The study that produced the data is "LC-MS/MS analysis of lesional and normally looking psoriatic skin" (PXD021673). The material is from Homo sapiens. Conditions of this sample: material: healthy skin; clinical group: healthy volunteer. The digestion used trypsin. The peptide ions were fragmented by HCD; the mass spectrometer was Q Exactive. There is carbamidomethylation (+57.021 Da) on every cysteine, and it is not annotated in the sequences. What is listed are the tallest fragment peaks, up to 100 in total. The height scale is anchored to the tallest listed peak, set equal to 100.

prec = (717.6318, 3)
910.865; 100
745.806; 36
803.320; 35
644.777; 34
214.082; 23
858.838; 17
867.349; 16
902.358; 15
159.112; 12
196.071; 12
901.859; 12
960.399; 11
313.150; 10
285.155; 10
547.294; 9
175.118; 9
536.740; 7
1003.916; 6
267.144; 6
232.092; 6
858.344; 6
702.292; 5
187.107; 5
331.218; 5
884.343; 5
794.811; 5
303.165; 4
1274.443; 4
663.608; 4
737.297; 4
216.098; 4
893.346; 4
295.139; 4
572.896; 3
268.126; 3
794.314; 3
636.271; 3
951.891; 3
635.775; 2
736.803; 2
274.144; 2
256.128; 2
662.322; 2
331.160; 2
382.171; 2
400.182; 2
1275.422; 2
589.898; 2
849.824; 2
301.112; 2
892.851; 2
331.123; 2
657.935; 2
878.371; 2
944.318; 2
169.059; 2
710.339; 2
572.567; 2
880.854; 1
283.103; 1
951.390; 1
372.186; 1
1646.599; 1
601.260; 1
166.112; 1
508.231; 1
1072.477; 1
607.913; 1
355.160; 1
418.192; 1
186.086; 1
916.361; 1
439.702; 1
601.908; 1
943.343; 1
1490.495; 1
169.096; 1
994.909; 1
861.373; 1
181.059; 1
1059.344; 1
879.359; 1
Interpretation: GSSVSQDSDSEGHSEDSERR
Assignment confidence: 99%
Chemical formula: C80H127N29O41
Error: -0.4 ppm
Bond coverage: 16 of 19
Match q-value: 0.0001
Protein match: Filaggrin (FLG, P20930)
Residues: 2240-2259
Observed mass: 2149.874 Da
Residues the ladder does not order: G1-S2, S14-E15, S17-E18
Explained peaks: 159.112 int SV-CO | 166.112 y2++ | 169.096 int SV-H2O | 175.118 y1 | 187.107 int SV | 214.082 b3-H2O | 216.098 int SQ | 232.092 b3 | 303.165 a4 | 313.150 b4-H2O | 331.123 int SQD | 331.160 b4 | 331.218 y2 | 400.182 b5-H2O | 418.192 b5 | 439.702 y7++ | 508.231 y8++ | 536.740 y9++ | 547.294 y4 | 601.260 y10++ | 635.775 y11-H2O++ | 636.271 y11-NH3++ | 644.777 y11++ | 662.322 y5 | 702.292 y12++ | 736.803 y13-H2O++ | 737.297 y13-NH3++ | 745.806 y13++ | 794.314 y14-H2O++ | 794.811 y14-NH3++ | 803.320 y14++ | 858.344 y15-H2O++ | 858.838 y15-NH3++ | 861.373 y7-NH3 | 867.349 y15++ | 901.859 y16-H2O++ | 902.358 y16-NH3++ | 910.865 y16++ | 951.390 y17-H2O++ | 951.891 y17-NH3++ | 960.399 y17++ | 994.909 y18-H2O++ | 1003.916 y18++ | 1072.477 y9